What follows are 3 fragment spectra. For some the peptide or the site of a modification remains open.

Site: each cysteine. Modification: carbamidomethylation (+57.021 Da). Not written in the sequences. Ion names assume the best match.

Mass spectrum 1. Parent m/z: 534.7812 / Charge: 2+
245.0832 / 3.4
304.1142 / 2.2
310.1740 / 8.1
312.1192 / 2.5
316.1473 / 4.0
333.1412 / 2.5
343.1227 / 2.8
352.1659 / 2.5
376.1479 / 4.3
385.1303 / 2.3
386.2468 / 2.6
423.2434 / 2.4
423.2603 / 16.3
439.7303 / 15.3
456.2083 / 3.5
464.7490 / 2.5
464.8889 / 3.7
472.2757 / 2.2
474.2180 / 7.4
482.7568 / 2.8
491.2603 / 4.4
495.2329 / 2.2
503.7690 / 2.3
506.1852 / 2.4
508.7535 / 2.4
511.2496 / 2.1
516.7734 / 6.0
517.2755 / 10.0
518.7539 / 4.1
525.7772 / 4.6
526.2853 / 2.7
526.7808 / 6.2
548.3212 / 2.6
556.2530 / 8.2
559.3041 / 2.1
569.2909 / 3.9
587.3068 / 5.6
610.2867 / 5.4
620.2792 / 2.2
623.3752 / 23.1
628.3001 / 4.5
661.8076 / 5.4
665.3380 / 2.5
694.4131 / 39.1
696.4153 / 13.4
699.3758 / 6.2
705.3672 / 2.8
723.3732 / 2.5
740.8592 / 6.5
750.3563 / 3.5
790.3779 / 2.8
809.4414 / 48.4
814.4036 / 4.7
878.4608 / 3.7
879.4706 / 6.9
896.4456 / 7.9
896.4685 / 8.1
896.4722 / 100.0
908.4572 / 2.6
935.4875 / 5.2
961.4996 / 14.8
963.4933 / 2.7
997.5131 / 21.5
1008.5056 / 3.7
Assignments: [(310.1740, "y2 +YK"), (423.2603, "y3 +L"), (623.3752, "y5 +SL"), (694.4131, "y6 +A"), (809.4414, "y7 +D"), (896.4722, "y8 +S"), (997.5131, "y9 +T"), (878.4608, "y8-H2O"), (439.7303, "y8-H2O 2+"), (525.7772, "prec-H2O 2+"), (304.1142, "internal TSD")]
Leading candidate: ATSDASLLYK
Certainty: 99%
Runners-up: none
Calculated mass: 1067.5499 Da
Backbone bonds with an ion: 7 of 9
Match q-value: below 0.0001
Protein: Efflux transporter, outer membrane factor (OMF) lipoprotein, NodT family (SAMN05444388_104360, A0A1M5MYZ2)
Protein's organism: Flavobacterium johnsoniae
Neutral mass: 1067.548 Da
Stretches of unproven order: S6-L7, Y9-K10

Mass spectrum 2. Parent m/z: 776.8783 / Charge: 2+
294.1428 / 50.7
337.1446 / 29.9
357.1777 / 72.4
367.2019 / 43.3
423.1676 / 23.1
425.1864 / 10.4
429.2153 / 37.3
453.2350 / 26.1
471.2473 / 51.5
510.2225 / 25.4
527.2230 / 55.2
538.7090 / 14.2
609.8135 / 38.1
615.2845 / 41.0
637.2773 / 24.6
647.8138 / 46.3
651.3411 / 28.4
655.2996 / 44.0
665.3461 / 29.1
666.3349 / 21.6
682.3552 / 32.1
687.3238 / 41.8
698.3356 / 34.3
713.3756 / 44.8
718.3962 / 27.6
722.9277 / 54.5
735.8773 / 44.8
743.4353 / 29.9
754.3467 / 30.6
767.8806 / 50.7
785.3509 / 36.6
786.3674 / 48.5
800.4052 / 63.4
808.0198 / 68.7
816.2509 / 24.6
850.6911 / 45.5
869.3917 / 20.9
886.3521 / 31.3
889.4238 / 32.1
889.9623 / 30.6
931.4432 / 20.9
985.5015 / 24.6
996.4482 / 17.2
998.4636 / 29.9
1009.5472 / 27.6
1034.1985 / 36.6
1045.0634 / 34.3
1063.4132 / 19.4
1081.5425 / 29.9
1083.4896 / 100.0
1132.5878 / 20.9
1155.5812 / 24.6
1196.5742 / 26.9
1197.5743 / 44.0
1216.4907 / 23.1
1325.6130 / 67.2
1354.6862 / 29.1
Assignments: [(425.1864, "y3 +M[+15.9949]MK"), (666.3349, "y5 +LQ"), (996.4482, "y8 +DNT"), (1083.4896, "y9 +S"), (1196.5742, "y10 +L"), (1325.6130, "y11 +E"), (357.1777, "b3 +NIE"), (786.3674, "b7"), (453.2350, "b4-NH3"), (655.2996, "b6-NH3"), (869.3917, "b8-H2O"), (767.8806, "prec-H2O 2+")]
Leading candidate: NIELSDNTLQM[+15.9949]MK
Certainty: 50%
Runners-up: NIELSDNTLQMM[+15.9949]K - 40%
Protein: Efflux transporter, outer membrane factor (OMF) lipoprotein, NodT family (SAMN05444388_104360, A0A1M5MYZ2)
Protein's organism: Flavobacterium johnsoniae
Neutral mass: 1551.742 Da

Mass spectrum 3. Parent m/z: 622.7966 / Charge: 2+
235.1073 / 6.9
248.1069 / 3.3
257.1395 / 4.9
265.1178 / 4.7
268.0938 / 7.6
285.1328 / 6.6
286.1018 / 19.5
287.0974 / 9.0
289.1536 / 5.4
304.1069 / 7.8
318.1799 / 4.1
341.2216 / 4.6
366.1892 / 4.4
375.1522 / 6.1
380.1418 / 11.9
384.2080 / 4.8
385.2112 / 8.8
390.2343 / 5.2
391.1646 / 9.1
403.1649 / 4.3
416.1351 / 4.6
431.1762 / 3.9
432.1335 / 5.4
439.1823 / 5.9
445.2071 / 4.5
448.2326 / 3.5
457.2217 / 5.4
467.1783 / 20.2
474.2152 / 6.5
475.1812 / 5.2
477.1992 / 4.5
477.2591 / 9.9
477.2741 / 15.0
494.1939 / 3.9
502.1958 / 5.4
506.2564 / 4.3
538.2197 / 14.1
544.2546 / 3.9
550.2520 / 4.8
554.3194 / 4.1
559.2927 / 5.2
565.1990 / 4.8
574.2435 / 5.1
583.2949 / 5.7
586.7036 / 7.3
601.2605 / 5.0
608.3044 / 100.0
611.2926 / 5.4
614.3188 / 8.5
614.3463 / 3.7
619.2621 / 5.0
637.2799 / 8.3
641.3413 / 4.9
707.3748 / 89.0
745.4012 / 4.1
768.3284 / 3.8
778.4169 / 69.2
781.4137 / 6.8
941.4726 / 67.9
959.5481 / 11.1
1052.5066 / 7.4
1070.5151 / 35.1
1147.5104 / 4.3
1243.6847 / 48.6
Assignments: [(390.2343, "y4"), (477.2741, "y5 +S"), (608.3044, "y6 +M"), (707.3748, "y7 +V"), (778.4169, "y8 +A"), (941.4726, "y9 +Y"), (1070.5151, "y10 +E"), (467.1783, "b4"), (538.2197, "b5 +A"), (637.2799, "b6 +V"), (768.3284, "b7 +M"), (1052.5066, "y10-H2O"), (286.1018, "b3-H2O"), (619.2621, "b6-H2O"), (439.1823, "a4"), (235.1073, "internal YA"), (380.1418, "internal SEY"), (391.1646, "internal MSAT")]
Leading candidate: SSEYAVMSATAK
Certainty: 99%
Runners-up: none
Calculated mass: 1243.5755 Da
Backbone bonds with an ion: 7 of 11
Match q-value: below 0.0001
Protein: Efflux transporter, outer membrane factor (OMF) lipoprotein, NodT family (SAMN05444388_104360, A0A1M5MYZ2)
Protein's organism: Flavobacterium johnsoniae
Neutral mass: 1243.579 Da
Stretches of unproven order: A9-K12

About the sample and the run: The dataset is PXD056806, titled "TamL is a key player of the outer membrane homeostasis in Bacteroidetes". The sample was sourced from Flavobacterium johnsoniae. Digestion enzyme: trypsin. Instrument of acquisition: timsTOF Pro.